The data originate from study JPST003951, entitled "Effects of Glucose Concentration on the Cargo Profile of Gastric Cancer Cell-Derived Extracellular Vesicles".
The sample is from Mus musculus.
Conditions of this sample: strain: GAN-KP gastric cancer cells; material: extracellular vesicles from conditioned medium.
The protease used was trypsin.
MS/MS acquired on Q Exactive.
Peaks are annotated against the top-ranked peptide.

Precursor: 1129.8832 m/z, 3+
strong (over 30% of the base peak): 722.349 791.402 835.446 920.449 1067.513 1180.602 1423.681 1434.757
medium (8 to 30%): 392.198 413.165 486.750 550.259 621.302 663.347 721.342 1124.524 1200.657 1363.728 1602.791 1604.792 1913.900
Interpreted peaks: 392.198: y3, 621.302: y5, 722.349: y6, 835.446: y7, 486.750: y8++, 1604.792: y13, 550.259: b4, 663.347: b5, 791.402: b6, 920.449: b7, 1067.513: b8, 1180.602: b9, 1423.681: b11
Best match: TRYELQEFLQDTC(+57.02)VEFLENHITTQNMK
How sure: high, 99%
Could also be: n/a
Precursor error: +10.8 ppm
Explained intensity: 74%
Bonds covered: 13 of 26
Protein match: Endothelial protein C receptor (Procr, Q64695)
Location: 178-204
Neutral mass: 3386.628 Da